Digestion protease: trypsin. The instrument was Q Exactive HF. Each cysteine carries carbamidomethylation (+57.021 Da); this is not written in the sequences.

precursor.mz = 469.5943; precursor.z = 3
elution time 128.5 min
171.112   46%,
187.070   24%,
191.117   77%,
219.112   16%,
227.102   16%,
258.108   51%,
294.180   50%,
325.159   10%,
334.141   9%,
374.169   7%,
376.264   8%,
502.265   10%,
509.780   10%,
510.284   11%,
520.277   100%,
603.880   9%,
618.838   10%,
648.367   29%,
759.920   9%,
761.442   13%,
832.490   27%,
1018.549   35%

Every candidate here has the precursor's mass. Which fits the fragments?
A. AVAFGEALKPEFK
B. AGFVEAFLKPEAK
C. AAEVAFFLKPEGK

(A)
Series b and y, matched ions: 9 for A, 1 for B and 0 for C.

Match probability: 99%
Annotated peaks:
y4	520.277
int AF-CO	191.117
int GEA	258.108
y2	294.180
b2	171.112
y9	1018.549
y5	648.367
y7	832.490
int GE	187.070
int AF	219.112
int PE	227.102
y6	761.442
y9 2+ 13C	510.284
y9 2+	509.780
y11 2+	618.838
y4-H2O	502.265
int FGE	334.141
int PEF	374.169